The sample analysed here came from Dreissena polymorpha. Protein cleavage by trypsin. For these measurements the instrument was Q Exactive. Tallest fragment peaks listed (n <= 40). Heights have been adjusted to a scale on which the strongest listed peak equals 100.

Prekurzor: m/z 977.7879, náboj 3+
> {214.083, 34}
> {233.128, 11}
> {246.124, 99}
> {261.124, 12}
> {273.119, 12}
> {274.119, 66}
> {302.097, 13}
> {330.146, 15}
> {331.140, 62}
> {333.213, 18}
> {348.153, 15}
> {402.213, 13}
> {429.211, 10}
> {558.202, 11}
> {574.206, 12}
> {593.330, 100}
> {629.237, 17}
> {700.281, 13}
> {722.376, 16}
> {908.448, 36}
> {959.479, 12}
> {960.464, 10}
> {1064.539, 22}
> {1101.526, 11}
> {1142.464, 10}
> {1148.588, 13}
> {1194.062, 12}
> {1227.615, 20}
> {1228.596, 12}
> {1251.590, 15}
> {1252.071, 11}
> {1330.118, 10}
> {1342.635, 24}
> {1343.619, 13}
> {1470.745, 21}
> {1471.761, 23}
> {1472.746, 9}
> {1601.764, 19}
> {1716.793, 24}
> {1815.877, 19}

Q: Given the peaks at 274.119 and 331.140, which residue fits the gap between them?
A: Gap 57.021: glycine (G), residue mass 57.021.

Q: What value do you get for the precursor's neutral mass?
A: Computed: 2930.342 Da. Method: (m/z − 1.00728) × 3.

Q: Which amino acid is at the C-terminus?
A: Lysine, K.

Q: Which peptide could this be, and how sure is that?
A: SWGVDGETGNIVDMKDYGVWEPYSVK
Chance of being right: 99%

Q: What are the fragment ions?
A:
  593.330 y5
  246.124 a2
  274.119 b2
  331.140 b3
  908.448 y7
  1342.635 y11
  1716.793 y14
  1064.539 y9
  1470.745 y12
  1227.615 y10
  1601.764 y13
  1815.877 y15
  333.213 y3
  722.376 y6
  348.153 int PYS
  1251.590 y22(2+)
  330.146 int PYS-H2O
  302.097 int DGE
  1343.619 b24(2+)
  1194.062 y21(2+)
  261.124 int PY
  273.119 int TGN
  233.128 int PY-CO

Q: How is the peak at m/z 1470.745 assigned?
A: m/z 1470.745 represents y12, namely the last 12 residues (KDYGVWEPYSVK), charge 1+.